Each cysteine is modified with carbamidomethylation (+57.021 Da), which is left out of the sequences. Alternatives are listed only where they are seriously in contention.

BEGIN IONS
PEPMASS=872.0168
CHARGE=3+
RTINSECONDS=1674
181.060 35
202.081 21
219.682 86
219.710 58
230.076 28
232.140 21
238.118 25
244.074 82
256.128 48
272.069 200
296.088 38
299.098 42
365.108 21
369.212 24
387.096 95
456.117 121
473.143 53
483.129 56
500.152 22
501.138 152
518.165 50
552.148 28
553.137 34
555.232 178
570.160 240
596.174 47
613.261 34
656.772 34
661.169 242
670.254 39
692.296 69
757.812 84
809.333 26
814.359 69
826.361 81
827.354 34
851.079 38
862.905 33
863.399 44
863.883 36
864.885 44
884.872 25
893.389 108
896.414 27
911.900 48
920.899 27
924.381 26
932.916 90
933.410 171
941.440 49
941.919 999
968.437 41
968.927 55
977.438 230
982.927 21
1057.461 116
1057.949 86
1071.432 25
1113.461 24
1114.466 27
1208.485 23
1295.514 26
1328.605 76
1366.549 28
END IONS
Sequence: [-17.0265]-QCDNCAPGTLMASHFDRDYCGR (prob. 99%)
Mods: cyclisation to pyroglutamate on the N-terminus
Molecular formula: C105H156N34O37S4
Intensity explained: 73%
Backbone bonds with an ion: 16 of 21
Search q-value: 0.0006
Order taken from the database: Q1-C2, H14-D16, Y19-C20, G21-R22
Labelled peaks:
* 941.919 = y16 2+
* 661.169 = b5
* 977.438 = y17 2+
* 272.069 = b2
* 555.232 = y4
* 933.410 = y16-NH3 2+
* 501.138 = b4
* 1057.461 = y18 2+
* 893.389 = y15 2+
* 387.096 = b3
* 932.916 = y16-H2O 2+
* 757.812 = y12 2+
* 244.074 = a2
* 826.361 = y6
* 692.296 = y11 2+
* 814.359 = y13 2+
* 483.129 = b4-H2O
* 968.927 = y17-NH3 2+
* 473.143 = a4
* 256.128 = internal-PGT
* 864.885 = y14 2+
* 968.437 = y17-H2O 2+
* 670.254 = y5
* 656.772 = y10 2+
* 613.261 = y9 2+
* 1366.549 = y11-NH3
* 230.076 = internal-DN
* 1114.466 = y19 2+
* 809.333 = y6-NH3
* 1295.514 = y10-NH3
* 1071.432 = y8-NH3
* 884.872 = y15-NH3 2+
* 238.118 = internal-PGT-H2O
* 369.212 = internal-PGTL
* 1208.485 = y9-NH3
* 232.140 = y2
* 202.081 = internal-DN-CO

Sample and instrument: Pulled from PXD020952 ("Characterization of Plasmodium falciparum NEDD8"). Sample origin: Plasmodium falciparum D10. Conditions of this sample: strain: D10; material: asexual erythrocytic stage parasites (saponin-isolated); genotype: expressing HA-tagged PfNEDD8; treatment: anti-HA immunoprecipitation; medium: RPMI1640-albumax in human erythrocytes; time: asynchronous culture; extract: anti-HA immunoprecipitate, in-gel trypsin digest. The protease used was trypsin. Instrument: Q Exactive HF, HCD.